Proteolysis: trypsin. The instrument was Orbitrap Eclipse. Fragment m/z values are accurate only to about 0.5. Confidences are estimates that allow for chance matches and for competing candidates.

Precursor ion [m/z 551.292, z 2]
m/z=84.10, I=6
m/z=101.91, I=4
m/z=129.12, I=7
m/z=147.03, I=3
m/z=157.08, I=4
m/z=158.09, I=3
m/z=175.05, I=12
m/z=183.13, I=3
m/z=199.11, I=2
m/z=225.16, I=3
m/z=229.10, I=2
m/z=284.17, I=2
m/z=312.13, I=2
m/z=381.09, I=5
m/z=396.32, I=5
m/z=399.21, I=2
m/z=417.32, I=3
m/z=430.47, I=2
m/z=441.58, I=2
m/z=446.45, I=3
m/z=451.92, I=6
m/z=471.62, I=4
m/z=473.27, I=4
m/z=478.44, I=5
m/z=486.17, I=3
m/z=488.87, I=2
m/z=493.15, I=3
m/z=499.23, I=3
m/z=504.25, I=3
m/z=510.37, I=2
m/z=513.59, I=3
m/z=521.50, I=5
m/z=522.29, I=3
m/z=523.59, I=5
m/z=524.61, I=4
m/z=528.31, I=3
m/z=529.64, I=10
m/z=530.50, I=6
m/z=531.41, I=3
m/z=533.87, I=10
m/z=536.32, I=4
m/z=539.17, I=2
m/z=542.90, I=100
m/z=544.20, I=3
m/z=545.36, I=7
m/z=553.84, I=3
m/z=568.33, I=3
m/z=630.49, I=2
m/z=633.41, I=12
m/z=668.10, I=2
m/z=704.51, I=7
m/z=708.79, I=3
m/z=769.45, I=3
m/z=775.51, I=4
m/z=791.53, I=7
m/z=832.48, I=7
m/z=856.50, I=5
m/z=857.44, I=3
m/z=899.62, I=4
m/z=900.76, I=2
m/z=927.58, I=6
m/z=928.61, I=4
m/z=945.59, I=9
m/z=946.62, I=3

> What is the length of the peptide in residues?
Number of residues: 12.

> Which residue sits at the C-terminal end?
Residue: arginine (R).

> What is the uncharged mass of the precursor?
1100.569 Da. Working: subtract the proton mass 1.00728 from the m/z, then multiply by 2.

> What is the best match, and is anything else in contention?
RLGPGSSGGSAR
Estimated probability: 99%

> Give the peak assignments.
129.12 a(1) | 175.05 y(1) | 396.32 a(4) | 568.33 b(6) | 769.45 b(9) | 775.51 y(9) | 832.48 y(10) | 856.50 b(10) | 857.44 b(10) 13C | 945.59 y(11) | 946.62 y(11) 13C

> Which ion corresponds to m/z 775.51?
m/z 775.51 is labelled y(9), which refers to the last 9 residues (PGSSGGSAR), charge 1+.

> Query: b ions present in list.
b6, b9 and b10.